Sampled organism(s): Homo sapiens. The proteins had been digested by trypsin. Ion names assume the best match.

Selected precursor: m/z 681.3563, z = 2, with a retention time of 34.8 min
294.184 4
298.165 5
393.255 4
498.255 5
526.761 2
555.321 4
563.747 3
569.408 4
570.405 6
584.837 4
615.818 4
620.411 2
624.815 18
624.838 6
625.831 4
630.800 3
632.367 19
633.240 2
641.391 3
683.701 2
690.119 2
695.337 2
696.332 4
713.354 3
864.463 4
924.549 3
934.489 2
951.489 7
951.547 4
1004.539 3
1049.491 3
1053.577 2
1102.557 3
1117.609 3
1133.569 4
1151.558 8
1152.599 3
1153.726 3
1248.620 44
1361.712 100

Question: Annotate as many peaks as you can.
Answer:
m/z 569.41: y5
m/z 864.46: y7
m/z 951.49: y8
m/z 1151.56: y10
m/z 1248.62: y11
m/z 624.82: y11++
m/z 498.26: b5
m/z 924.55: y9-H3PO4
m/z 1053.58: y10-H3PO4
m/z 1133.57: y10-H2O
m/z 695.34: b7-H3PO4
m/z 1004.54: b10-H3PO4
m/z 1117.61: b11-H3PO4
m/z 632.37: precursor-H3PO4++
m/z 1361.71: precursor

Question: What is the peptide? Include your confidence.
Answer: LPEASQS(ph)PLVLK, probability 0.99

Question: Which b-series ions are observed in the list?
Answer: b5.

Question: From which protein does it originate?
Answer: Metastasis-associated protein MTA1 (MTA1, Q13330), residues 516 to 527.

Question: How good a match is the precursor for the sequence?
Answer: Calculated m/z 681.3574 implies an error of -1.7 ppm.

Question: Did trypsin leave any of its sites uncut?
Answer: None present.